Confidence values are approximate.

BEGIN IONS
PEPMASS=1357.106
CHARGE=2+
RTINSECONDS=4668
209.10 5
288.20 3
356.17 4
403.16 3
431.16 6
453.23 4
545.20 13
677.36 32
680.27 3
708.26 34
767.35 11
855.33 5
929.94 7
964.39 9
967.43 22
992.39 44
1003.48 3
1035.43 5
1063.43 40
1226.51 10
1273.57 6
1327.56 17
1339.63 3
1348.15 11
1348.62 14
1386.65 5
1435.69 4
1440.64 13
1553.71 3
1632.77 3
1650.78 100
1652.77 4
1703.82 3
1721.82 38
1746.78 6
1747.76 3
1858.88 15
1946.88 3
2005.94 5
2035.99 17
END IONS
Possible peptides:
  EN(-nh3)GFNYFHAPIITGSDAEGAGEMFR (65%)
  ENGFN(-nh3)YFHAPIITGSDAEGAGEMFR (5%)
  none of these (30%)
These differ only in where the modification sits.
Annotated peaks (first sequence):
209.10,internal HA
356.17,internal FHA
403.16,a4
431.16,b4
453.23,y3
545.20,b5
680.27,a6
708.26,b6
767.35,y7
855.33,b7
929.94,y18^2+
964.39,a8
967.43,y9
992.39,b8
1003.48,y19^2+
1035.43,a9
1063.43,b9
1226.51,y12
1273.57,b11
1327.56,y13
1386.65,b12
1440.64,y14
1632.77,y16-H2O
1650.78,y16
1703.82,y17-H2O
1721.82,y17
1746.78,b16
1858.88,y18
2005.94,y19

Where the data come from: Sampled organism(s): Maribacter sp. MAR_2009_72. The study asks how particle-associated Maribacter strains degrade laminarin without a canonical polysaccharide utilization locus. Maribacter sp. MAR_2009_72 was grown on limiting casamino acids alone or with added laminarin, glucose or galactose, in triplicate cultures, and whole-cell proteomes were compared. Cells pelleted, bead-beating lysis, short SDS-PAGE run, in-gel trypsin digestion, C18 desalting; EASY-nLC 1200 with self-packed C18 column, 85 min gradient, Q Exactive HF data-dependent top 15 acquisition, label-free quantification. Protein cleavage by trypsin. MS/MS on Q Exactive HF, fragmentation by HCD.